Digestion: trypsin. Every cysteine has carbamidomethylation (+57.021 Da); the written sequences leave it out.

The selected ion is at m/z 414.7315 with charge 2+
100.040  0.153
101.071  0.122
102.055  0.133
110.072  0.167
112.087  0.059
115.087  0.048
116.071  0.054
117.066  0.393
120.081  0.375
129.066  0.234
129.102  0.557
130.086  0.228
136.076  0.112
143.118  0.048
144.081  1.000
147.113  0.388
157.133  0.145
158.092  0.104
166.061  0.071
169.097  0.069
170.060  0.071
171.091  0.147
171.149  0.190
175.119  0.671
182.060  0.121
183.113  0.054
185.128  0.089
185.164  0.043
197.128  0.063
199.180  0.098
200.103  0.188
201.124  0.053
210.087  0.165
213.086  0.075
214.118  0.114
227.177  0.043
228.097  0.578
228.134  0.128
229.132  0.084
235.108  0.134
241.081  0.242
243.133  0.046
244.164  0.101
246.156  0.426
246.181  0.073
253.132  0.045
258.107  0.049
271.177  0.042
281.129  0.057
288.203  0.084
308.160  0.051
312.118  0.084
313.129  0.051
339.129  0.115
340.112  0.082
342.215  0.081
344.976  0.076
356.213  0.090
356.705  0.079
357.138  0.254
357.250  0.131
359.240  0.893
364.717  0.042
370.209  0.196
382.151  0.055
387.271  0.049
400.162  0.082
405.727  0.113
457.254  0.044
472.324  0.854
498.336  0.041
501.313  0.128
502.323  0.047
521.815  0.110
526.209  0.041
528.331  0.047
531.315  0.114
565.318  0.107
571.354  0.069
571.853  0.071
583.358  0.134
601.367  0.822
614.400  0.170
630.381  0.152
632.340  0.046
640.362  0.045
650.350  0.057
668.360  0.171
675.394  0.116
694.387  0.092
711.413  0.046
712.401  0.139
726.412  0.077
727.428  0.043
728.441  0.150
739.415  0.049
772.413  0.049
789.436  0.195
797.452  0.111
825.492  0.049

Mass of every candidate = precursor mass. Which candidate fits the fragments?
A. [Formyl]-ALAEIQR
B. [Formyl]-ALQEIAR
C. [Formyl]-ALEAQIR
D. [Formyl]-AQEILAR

Pick D, [Formyl]-AQEILAR. Ion types: b and y; matched: 2 for A, 4 for B, 3 for C and 8 for D.

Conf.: 85%
Fragment ions: 100.040 is b1; 101.071 is imm. Q; 102.055 is imm. E; 112.087 is imm. R-17; 158.092 is y1-17; 175.119 is y1; 200.103 is a2; 210.087 is b2-18; 228.097 is b2; 229.132 is y2-17; 246.156 is y2; 339.129 is b3-18; 340.112 is b3-17; 342.215 is y3-17; 356.213 is y6-18(2+); 356.705 is y6-17(2+); 357.138 is b3; 359.240 is y3; 405.727 is precursor-18(2+); 472.324 is y4; 583.358 is y5-18; 601.367 is y5; 711.413 is y6-18; 712.401 is y6-17